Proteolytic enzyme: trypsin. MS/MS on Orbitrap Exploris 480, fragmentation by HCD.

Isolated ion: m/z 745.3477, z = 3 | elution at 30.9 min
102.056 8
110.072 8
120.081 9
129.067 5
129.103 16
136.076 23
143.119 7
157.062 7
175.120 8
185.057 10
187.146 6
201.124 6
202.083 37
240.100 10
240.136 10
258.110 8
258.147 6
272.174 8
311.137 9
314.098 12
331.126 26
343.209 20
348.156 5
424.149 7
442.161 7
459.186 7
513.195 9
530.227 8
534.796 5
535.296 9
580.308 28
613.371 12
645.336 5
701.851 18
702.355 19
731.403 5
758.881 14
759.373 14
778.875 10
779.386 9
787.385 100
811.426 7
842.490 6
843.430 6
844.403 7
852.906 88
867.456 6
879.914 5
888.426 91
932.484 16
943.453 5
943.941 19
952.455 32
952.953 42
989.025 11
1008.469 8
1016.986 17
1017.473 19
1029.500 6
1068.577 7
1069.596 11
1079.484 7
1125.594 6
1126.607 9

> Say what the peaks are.
175.120 is y_1 | 272.174 is y_2 | 731.403 is y_6 | 580.308 is y_9²⁺ | 701.851 is y_12²⁺ | 758.881 is y_13²⁺ | 787.385 is y_14²⁺ | 852.906 is y_15²⁺ | 888.426 is y_16²⁺ | 952.455 is y_17²⁺ | 202.083 is b_2 | 331.126 is b_3 | 459.186 is b_4 | 530.227 is b_5 | 1029.500 is y_8-NH3 | 778.875 is y_14-NH3²⁺ | 879.914 is y_16-NH3²⁺ | 943.453 is y_17-H2O²⁺ | 943.941 is y_17-NH3²⁺ | 1008.469 is y_18-NH3²⁺ | 185.057 is b_2-NH3 | 314.098 is b_3-NH3 | 442.161 is b_4-NH3 | 513.195 is b_5-NH3 | 129.067 is internal GA | 240.100 is internal EQ-H2O | 258.110 is internal EQ | 102.056 is Imm-E | 702.355 is y_12²⁺+i | 952.953 is y_17²⁺+i

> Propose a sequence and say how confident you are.
SNEQAMGNGADIWETMARPR
How sure: confident

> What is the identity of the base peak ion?
m/z: 787.385 | Ion: y_14²⁺ | Description: the last 14 residues (GNGADIWETMARPR), charge 2+

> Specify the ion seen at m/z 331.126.
The signal at m/z 331.126 corresponds to b_3, namely the first 3 residues (SNE), charge 1+.

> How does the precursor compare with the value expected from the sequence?
The m/z calculates to 745.3408, so the error is +9.3 ppm.